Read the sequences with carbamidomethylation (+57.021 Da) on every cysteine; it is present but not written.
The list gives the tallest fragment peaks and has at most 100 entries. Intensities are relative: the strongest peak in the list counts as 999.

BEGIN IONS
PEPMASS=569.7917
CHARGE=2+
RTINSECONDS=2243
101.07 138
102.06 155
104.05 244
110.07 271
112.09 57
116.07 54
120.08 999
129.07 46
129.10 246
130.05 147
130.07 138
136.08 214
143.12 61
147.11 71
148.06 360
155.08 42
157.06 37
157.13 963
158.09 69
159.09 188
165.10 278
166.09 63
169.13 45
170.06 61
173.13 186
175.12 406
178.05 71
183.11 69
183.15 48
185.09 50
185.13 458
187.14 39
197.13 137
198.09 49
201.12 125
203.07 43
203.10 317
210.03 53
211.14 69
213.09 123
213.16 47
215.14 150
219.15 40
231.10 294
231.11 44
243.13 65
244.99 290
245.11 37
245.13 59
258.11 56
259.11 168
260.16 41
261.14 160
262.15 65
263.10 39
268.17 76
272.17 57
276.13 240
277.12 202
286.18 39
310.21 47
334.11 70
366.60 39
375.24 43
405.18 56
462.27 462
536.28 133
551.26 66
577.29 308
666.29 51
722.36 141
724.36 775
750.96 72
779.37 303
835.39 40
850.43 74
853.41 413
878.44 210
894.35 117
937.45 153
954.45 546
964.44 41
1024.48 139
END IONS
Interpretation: ALTEFDSISR (firm, 99%)
Modifications: none | Molecular formula: C49H79N13O18 | Precursor mass error: +2.0 ppm | Matched intensity: 57% | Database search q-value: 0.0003
Fragment matches:
102.06: imm E
112.09: imm R-NH3
120.08: imm F
157.13: a2+
158.09: y1-NH3+
173.13: internal-SI-CO
175.12: y1+
183.11: internal-SI-H2O
185.13: b2+
187.14: internal-LT-CO
197.13: internal-LT-H2O
201.12: internal-SI
203.07: internal-DS
203.10: internal-TE-CO
213.09: internal-TE-H2O
215.14: internal-LT
231.10: internal-TE
245.13: y2-NH3+
259.11: internal-EF-H2O
262.15: y2+
263.10: internal-FD
268.17: b3-H2O+
277.12: internal-EF
286.18: b3+
375.24: y3+
462.27: y4+
577.29: y5+
724.36: y6+
835.39: y7-H2O+
853.41: y7+
954.45: y8+

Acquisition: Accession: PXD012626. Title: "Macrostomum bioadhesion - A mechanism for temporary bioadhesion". Material from Macrostomum lignano was analysed. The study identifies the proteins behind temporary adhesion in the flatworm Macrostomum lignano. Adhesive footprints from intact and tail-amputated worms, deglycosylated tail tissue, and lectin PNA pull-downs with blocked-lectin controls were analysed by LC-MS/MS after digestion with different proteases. Digestion was done with trypsin. Fragmentation by HCD; spectra measured on Q Exactive.